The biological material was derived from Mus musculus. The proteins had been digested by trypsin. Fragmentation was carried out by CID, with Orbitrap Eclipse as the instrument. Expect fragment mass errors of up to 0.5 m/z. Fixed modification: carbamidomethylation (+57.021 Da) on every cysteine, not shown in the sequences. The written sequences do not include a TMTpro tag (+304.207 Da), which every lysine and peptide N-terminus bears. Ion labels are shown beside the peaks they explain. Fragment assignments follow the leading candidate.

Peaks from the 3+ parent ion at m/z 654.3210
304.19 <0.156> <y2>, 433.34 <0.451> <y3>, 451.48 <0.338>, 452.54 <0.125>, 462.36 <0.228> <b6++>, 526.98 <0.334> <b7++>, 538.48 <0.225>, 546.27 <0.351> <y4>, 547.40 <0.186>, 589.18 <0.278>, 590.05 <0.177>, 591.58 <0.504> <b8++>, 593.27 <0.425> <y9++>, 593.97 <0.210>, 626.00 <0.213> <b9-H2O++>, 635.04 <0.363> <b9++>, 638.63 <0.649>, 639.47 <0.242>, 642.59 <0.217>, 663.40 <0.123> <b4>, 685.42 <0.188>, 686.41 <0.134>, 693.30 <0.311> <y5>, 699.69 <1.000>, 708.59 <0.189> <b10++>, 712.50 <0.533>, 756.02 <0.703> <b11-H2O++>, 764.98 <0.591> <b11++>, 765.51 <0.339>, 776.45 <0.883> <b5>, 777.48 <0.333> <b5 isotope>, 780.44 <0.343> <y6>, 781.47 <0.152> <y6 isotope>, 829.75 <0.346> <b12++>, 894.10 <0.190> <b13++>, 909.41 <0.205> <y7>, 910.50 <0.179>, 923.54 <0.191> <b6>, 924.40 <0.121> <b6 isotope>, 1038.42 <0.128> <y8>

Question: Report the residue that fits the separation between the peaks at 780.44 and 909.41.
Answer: With a residue mass of 129.04, glutamate (E) matches the gap of 128.97.

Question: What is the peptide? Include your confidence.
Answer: GDEGIFEESFIEER (confidence 99%)

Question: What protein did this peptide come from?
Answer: Sorting nexin-12 (Snx12, O70493), residues 105 to 118.

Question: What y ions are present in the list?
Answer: y2, y3, y4, y5, y6, y7, y8 and y9.